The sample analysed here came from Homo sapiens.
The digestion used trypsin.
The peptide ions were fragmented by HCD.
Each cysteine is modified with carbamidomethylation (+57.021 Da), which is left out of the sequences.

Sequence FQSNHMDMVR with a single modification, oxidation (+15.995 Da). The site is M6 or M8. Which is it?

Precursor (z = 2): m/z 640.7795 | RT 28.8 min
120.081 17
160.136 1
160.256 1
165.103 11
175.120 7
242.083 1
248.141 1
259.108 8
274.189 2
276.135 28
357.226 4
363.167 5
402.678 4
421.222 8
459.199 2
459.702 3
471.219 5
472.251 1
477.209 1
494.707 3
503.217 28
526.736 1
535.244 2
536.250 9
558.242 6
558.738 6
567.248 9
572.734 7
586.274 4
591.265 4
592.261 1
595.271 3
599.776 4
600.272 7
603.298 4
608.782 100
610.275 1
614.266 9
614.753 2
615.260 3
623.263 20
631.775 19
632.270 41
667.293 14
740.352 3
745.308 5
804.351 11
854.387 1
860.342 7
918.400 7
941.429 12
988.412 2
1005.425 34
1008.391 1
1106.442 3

Supporting ion data: y3 at 421.222, y4 at 536.250 and b7 at 860.342. Fit: M8, not M6. The site is M8, that is, FQSNHMDM[Oxidation]VR.

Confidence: 0.99
What each peak is:
- 120.081: Imm-F
- 175.120: y1
- 248.141: a2
- 259.108: b2-NH3
- 274.189: y2
- 276.135: b2
- 357.226: y3-CH4SO
- 363.167: b3
- 402.678: y6++
- 421.222: y3
- 459.199: b4-H2O
- 459.702: y7++
- 471.219: y8-CH4SO++
- 472.251: y4-CH4SO
- 477.209: b4
- 494.707: y8-NH3++
- 503.217: y8++
- 535.244: y9-CH4SO++
- 536.250: y4
- 558.242: y9-H2O++
- 558.738: y9-NH3++
- 567.248: y9++
- 586.274: a5
- 603.298: y5-CH4SO
- 608.782: precursor-CH4SO++
- 614.266: b5
- 631.775: precursor-H2O++
- 632.270: precursor-NH3++
- 667.293: y5
- 740.352: y6-CH4SO
- 745.308: b6
- 804.351: y6
- 860.342: b7
- 918.400: y7
- 941.429: y8-CH4SO
- 988.412: y8-NH3
- 1005.425: y8
- 1106.442: b9